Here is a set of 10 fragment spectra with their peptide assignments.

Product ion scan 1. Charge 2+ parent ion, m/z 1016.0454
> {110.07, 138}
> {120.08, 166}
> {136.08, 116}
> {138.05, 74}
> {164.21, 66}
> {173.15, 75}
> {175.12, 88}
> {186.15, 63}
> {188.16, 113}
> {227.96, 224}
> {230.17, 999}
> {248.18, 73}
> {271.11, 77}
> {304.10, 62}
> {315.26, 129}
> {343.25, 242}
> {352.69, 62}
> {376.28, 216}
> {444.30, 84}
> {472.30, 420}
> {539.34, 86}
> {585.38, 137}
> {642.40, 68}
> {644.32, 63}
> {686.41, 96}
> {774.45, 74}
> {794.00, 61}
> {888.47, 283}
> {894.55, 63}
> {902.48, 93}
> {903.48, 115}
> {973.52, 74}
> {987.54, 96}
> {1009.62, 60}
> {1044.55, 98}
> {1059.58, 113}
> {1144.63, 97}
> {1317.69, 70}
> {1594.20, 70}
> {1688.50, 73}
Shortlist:
1) [TMT6plex]-IEIGMDVAASEFYK[TMT6plex] (0.99)
Modifications: a TMT 6/10/11-plex tag on the N-terminus and a TMT 6/10/11-plex tag on K14
Error: -1.9 ppm
Matched intensity: 64%
Fragment matches:
y1: 376.28
y2: 539.34
y3: 686.41
y5: 902.48
y6: 973.52
y7: 1044.55
b1: 343.25
b2: 472.30
b3: 585.38
b4: 642.40
b6: 888.47
b7: 987.54
a1: 315.26
a2: 444.30
int. GMD: 304.10
immonium F: 120.08
immonium Y: 136.08
intact tag: 230.17

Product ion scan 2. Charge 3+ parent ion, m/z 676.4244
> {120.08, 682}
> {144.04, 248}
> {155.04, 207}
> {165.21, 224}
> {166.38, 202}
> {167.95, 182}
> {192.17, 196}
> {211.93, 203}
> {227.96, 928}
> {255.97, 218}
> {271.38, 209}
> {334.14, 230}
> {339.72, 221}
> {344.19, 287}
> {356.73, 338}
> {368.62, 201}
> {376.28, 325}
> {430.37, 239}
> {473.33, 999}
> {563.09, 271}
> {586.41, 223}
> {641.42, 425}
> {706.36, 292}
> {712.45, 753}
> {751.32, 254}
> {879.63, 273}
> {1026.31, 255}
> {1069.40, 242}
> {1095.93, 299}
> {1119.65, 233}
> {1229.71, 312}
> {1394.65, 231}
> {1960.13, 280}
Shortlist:
1) [TMT6plex]-LAVQAFADALLVIPK[TMT6plex] (0.90)
Modifications: a TMT 6/10/11-plex tag on the N-terminus and a TMT 6/10/11-plex tag on K15
Error: -4.1 ppm
Matched intensity: 37%
Fragment matches:
y1: 376.28
y2: 473.33
y3: 586.41
b4: 641.42
b5: 712.45
b10: 1229.71
int. FAD: 334.14
immonium F: 120.08

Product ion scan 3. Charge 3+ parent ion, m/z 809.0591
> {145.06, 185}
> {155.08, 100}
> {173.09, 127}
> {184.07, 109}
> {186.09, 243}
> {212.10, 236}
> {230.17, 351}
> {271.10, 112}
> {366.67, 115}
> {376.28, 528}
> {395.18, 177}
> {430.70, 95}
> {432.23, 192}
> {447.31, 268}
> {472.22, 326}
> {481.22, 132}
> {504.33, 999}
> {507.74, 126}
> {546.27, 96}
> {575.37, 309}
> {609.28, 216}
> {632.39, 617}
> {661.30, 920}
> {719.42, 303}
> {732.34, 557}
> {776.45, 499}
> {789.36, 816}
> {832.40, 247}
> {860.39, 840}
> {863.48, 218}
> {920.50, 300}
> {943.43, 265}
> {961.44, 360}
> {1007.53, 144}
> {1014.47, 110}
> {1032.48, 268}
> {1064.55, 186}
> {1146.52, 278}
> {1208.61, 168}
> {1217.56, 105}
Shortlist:
1) [TMT6plex]-SDNDAGATANAGSGSGSGSGAGAK[TMT6plex] (0.99)
Modifications: a TMT 6/10/11-plex tag on the N-terminus and a TMT 6/10/11-plex tag on K24
Error: +1.5 ppm
Matched intensity: 87%
Fragment matches:
y1: 376.28
y2: 447.31
y3: 504.33
y4: 575.37
y5: 632.39
y6: 719.42
y7: 776.45
y8: 863.48
y9: 920.50
y10: 1007.53
y11: 1064.55
y13: 1208.61
b2: 432.23
b3: 546.27
b4: 661.30
b5: 732.34
b6: 789.36
b7: 860.39
b8: 961.44
b9: 1032.48
b10: 1146.52
b11: 1217.56
b8-H2O: 943.43
b9-H2O: 1014.47
a7: 832.40
int. GS: 145.06
int. AT-H2O: 155.08
int. AT: 173.09
int. AN: 186.09
intact tag: 230.17

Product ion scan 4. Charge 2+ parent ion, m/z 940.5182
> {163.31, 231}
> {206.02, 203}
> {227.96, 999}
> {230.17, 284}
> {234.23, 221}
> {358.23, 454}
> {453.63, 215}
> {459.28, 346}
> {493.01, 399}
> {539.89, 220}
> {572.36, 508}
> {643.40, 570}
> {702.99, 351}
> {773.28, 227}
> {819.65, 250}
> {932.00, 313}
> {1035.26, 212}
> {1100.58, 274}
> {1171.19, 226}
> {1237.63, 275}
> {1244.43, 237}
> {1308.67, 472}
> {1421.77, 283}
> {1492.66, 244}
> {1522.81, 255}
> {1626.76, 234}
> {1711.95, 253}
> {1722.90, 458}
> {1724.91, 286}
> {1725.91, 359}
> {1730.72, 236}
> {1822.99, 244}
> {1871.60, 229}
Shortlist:
1) [TMT6plex]-QTLAHQQQQLATQR (0.90)
Modifications: a TMT 6/10/11-plex tag on the N-terminus
Error: -0.5 ppm
Matched intensity: 38%
Fragment matches:
y9: 1100.58
y10: 1237.63
y11: 1308.67
y12: 1421.77
y13: 1522.81
b1: 358.23
b2: 459.28
b3: 572.36
b4: 643.40
precursor-NH3 2+: 932.00
intact tag: 230.17

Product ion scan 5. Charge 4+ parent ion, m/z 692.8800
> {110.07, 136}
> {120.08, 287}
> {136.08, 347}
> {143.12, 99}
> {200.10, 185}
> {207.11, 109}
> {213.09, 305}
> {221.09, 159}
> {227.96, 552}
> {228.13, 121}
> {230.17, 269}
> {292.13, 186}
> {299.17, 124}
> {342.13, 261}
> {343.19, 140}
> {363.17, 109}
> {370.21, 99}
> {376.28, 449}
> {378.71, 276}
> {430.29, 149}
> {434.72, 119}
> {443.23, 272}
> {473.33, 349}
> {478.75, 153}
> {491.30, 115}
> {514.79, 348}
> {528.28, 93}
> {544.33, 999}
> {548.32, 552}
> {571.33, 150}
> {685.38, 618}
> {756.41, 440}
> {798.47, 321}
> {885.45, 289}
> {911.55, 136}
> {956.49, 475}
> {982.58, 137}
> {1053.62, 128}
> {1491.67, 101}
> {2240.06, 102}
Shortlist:
1) [TMT6plex]-SINPDEAVAYGAAVQAAILHGDK[TMT6plex] (0.99)
Modifications: a TMT 6/10/11-plex tag on the N-terminus and a TMT 6/10/11-plex tag on K23
Error: -0.1 ppm
Matched intensity: 71%
Fragment matches:
y1: 376.28
y2: 491.30
y3: 548.32
y4: 685.38
y4 2+: 343.19
y5: 798.47
y6: 911.55
y7: 982.58
y8: 1053.62
b2: 430.29
b3: 544.33
b5: 756.41
b6: 885.45
b7: 956.49
int. QA: 200.10
int. PD: 213.09
int. YG: 221.09
int. IN: 228.13
int. AYG: 292.13
int. AVQ: 299.17
int. PDE: 342.13
int. AYGA: 363.17
int. AAVQ: 370.21
immonium H: 110.07
immonium Y: 136.08
intact tag: 230.17

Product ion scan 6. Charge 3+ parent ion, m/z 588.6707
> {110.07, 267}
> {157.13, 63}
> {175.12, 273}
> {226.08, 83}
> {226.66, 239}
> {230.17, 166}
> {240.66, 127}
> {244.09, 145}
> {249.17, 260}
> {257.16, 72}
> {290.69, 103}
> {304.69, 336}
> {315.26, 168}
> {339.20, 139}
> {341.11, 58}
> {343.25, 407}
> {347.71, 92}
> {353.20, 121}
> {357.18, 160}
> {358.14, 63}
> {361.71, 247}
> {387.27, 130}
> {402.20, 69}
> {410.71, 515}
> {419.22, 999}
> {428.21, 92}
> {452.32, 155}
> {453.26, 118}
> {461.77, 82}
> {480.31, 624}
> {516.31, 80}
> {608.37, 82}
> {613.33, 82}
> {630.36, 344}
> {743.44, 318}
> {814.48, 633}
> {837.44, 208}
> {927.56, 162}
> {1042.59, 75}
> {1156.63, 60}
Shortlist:
1) [TMT6plex]-LHQNDIAINELVR (0.99)
Modifications: a TMT 6/10/11-plex tag on the N-terminus
Error: +0.6 ppm
Matched intensity: 85%
Fragment matches:
y1: 175.12
y3: 387.27
y4: 516.31
y5: 630.36
y6: 743.44
y7: 814.48
y8: 927.56
y9: 1042.59
y10: 1156.63
b1: 343.25
b2: 480.31
b2 2+: 240.66
b3: 608.37
b3 2+: 304.69
b4 2+: 361.71
b5: 837.44
b5 2+: 419.22
y2-NH3: 257.16
y5-NH3: 613.33
b4-NH3 2+: 353.20
b5-NH3 2+: 410.71
a1: 315.26
a2: 452.32
int. NE-H2O: 226.08
int. NE: 244.09
int. INE: 357.18
int. QND: 358.14
int. AINE: 428.21
immonium H: 110.07
intact tag: 230.17

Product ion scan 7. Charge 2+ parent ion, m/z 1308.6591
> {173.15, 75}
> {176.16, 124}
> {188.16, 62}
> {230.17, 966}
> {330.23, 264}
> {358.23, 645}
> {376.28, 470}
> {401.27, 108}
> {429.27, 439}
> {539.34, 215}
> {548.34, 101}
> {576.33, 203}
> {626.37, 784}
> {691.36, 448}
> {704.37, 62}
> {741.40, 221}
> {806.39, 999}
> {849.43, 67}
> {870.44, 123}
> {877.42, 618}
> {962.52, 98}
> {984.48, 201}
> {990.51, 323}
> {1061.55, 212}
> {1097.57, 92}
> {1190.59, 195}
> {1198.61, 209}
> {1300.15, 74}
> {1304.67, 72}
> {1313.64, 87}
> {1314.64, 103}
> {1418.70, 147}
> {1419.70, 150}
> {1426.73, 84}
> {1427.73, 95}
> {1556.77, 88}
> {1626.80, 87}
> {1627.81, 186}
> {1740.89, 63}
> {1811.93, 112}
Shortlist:
1) [TMT6plex]-QAFDDAIAELDTLNEDSYK[TMT6plex] (0.99)
Modifications: a TMT 6/10/11-plex tag on the N-terminus and a TMT 6/10/11-plex tag on K19
Error: +1.1 ppm
Matched intensity: 91%
Fragment matches:
y1: 376.28
y2: 539.34
y3: 626.37
y4: 741.40
y5: 870.44
y6: 984.48
y7: 1097.57
y8: 1198.61
y9: 1313.64
y10: 1426.73
y12: 1626.80
b1: 358.23
b2: 429.27
b3: 576.33
b4: 691.36
b5: 806.39
b6: 877.42
b7: 990.51
b8: 1061.55
b9: 1190.59
b11: 1418.70
a1: 330.23
a2: 401.27
a3: 548.34
a6: 849.43
a7: 962.52
precursor-NH3 2+: 1300.15
intact tag: 230.17
y9 M+1: 1314.64
b11 M+1: 1419.70
y10 M+1: 1427.73

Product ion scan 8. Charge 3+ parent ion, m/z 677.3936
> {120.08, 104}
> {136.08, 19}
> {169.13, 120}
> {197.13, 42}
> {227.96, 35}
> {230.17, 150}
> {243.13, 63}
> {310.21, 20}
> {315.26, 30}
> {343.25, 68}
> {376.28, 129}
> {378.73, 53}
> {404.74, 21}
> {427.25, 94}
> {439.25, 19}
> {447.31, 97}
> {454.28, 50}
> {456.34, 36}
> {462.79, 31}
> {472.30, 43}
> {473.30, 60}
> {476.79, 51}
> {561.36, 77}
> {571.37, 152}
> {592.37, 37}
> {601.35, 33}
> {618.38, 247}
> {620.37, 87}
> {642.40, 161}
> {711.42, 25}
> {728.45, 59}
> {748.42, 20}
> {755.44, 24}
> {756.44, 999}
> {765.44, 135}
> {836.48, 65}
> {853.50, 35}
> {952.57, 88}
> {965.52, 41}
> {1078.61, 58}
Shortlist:
1) [TMT6plex]-ILDANPVLEAFGNAK[TMT6plex] (0.99)
Modifications: a TMT 6/10/11-plex tag on the N-terminus and a TMT 6/10/11-plex tag on K15
Error: -1.2 ppm
Matched intensity: 83%
Fragment matches:
y1: 376.28
y2: 447.31
y3: 561.36
y4: 618.38
y5: 765.44
y6: 836.48
y7: 965.52
y8: 1078.61
b1: 343.25
b2: 456.34
b3: 571.37
b4: 642.40
b5: 756.44
b6: 853.50
b7: 952.57
y4-NH3: 601.35
y5-NH3: 748.42
a1: 315.26
a5: 728.45
int. PV-CO: 169.13
int. PV: 197.13
int. LE: 243.13
int. PVL: 310.21
int. PVLE: 439.25
immonium F: 120.08
intact tag: 230.17

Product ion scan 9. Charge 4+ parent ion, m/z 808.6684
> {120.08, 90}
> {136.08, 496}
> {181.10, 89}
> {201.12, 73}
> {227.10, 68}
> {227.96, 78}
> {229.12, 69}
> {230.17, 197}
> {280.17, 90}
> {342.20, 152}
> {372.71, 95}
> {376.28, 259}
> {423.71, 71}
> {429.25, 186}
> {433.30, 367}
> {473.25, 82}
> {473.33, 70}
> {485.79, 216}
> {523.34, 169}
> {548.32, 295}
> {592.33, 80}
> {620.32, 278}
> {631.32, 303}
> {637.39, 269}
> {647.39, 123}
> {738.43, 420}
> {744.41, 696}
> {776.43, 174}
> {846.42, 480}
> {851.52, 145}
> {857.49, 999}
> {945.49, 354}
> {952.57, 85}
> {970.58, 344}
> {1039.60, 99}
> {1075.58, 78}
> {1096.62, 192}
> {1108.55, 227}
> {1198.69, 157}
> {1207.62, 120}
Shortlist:
1) [TMT6plex]-DQFPEVYVPTVFENYVADIEVDGK[TMT6plex] (0.99)
Modifications: a TMT 6/10/11-plex tag on the N-terminus and a TMT 6/10/11-plex tag on K24
Error: +0.5 ppm
Matched intensity: 44%
Fragment matches:
y1: 376.28
y2: 433.30
y3: 548.32
y4: 647.39
y5: 776.43
y8: 1075.58
b2: 473.25
b3: 620.32
b5: 846.42
b6: 945.49
b7: 1108.55
b8: 1207.62
a3: 592.33
int. IEV: 342.20
immonium F: 120.08
immonium Y: 136.08
intact tag: 230.17

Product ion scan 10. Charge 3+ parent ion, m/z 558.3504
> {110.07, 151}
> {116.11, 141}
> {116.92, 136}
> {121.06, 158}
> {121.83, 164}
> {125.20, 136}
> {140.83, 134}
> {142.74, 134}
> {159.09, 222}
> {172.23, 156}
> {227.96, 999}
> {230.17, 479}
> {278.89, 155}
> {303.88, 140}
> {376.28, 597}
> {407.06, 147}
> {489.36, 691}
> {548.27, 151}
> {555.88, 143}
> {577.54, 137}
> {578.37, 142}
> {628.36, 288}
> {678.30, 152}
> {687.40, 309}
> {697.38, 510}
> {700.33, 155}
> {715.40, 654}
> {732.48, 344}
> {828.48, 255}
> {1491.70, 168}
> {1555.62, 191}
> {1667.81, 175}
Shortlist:
1) [TMT6plex]-GGVAGGSILSGVLK[TMT6plex] (0.90)
Modifications: a TMT 6/10/11-plex tag on the N-terminus and a TMT 6/10/11-plex tag on K14
Error: +0.3 ppm
Matched intensity: 48%
Fragment matches:
y1: 376.28
y2: 489.36
y5: 732.48
b6: 628.36
b7: 715.40
b8: 828.48
b7-H2O: 697.38
a7: 687.40
intact tag: 230.17

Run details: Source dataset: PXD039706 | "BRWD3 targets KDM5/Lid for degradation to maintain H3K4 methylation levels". The sample was obtained from Drosophila melanogaster. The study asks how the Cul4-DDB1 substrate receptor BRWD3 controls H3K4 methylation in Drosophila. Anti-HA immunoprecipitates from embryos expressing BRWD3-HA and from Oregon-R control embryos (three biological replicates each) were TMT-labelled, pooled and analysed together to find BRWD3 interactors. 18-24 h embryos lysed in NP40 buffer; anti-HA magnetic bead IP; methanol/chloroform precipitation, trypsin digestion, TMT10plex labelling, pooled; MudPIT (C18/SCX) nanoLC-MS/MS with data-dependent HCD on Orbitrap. The sample: material: embryos; time: 18-24 h after egg laying; extract: anti-HA immunoprecipitation; mixed conditions: BRWD3-HA IP and Oregon-R control IP, 3 replicates each. Proteolysis was carried out with trypsin. Instrument: Orbitrap Fusion (fragmentation by HCD).